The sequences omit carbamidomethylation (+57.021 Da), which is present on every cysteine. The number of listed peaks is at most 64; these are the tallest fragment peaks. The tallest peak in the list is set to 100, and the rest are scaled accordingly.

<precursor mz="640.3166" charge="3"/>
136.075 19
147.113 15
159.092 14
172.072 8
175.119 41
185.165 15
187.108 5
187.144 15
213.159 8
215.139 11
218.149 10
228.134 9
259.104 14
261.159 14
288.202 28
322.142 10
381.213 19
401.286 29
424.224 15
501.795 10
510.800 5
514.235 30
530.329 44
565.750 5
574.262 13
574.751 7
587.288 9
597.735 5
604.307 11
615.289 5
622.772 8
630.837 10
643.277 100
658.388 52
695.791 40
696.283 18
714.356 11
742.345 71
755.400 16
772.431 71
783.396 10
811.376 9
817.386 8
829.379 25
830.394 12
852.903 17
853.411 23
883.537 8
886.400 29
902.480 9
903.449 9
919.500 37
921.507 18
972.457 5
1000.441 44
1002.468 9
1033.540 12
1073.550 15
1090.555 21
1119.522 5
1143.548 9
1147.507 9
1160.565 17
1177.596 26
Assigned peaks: b(5) 643.277, y(6) 772.431, b(6) 742.345, y(5) 658.388, b(9) 1000.441, y(4) 530.329, y(1) 175.119, y(7) 919.500, b(4) 514.235, y(3) 401.286, b(8) 886.400, y(2) 288.202, y(10) 1177.596, b(7) 829.379, y(9) 1090.555, y(10)-NH3 1160.565, y(6)-NH3 755.400, internal-SGN 259.104, b(10)^2+ 574.262, y(8) 1033.540, a(6) 714.356, b(5)^2+ 322.142, b(10) 1147.507, internal-GN 172.072, b(11)-NH3^2+ 622.772, a(10) 1119.522, b(10)-NH3^2+ 565.750, internal-VS 187.108
First choice: NRQDEVSGNFNQELLR, secure, 99%
PTMs: none
Theoretical neutral mass: 1917.9293 Da
Intensity explained: 64%
Cleavages seen: 12 of 15
Order not shown by the fragments: N1-D4

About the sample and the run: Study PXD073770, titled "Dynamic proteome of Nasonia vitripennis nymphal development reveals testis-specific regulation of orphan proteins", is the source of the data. Source organism: Nasonia vitripennis. Cleaved with trypsin. The data come from Q Exactive HF.